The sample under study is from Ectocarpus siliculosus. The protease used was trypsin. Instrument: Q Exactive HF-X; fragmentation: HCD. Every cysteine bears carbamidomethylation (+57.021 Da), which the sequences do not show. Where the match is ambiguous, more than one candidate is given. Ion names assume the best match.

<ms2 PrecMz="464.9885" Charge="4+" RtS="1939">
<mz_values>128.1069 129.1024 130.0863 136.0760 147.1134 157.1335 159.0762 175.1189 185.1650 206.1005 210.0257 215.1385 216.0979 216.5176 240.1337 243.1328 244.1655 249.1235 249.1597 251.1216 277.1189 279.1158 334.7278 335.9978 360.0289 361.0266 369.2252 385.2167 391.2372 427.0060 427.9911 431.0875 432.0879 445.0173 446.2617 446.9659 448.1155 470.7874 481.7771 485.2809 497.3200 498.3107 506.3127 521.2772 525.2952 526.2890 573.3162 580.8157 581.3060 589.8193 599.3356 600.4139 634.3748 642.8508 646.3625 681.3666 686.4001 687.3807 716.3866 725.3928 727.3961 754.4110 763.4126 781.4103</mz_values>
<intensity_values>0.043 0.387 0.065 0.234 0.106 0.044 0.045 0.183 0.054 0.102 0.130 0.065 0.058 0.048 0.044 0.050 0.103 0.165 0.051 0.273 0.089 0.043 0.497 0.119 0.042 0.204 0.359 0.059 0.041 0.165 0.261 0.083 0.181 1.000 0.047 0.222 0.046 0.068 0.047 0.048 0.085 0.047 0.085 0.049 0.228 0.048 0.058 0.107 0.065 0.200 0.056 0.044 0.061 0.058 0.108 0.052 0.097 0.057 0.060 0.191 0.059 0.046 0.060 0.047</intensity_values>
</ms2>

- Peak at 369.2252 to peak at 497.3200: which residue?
  The residue mass of lysine (K) is 128.0950, which matches the gap of 128.0948.

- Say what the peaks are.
  175.1189,y1
249.1597,y4++
251.1216,a2
279.1158,b2
369.2252,y3
446.2617,y7++
481.7771,y8++
497.3200,y4
525.2952,y9++
580.8157,y10-H2O++
581.3060,y10-NH3++
589.8193,y10++
634.3748,y5
646.3625,y11++
716.3866,y13-H2O++
725.3928,y13++
763.4126,y6
781.4103,y14-NH3++

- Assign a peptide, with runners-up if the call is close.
  MFEGTLESAKEHKPPR
Confidence: 99%

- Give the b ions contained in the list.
  b2.

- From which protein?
  protein disulfide-isomerase (Pdi5, D8LG24), residues 116 to 131.

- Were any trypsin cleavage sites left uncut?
  Cleavage was missed after K10, for a total of 1.

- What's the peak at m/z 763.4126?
  The peak at m/z 763.4126 comes from y6, that is, the last 6 residues (EHKPPR), charge 1+.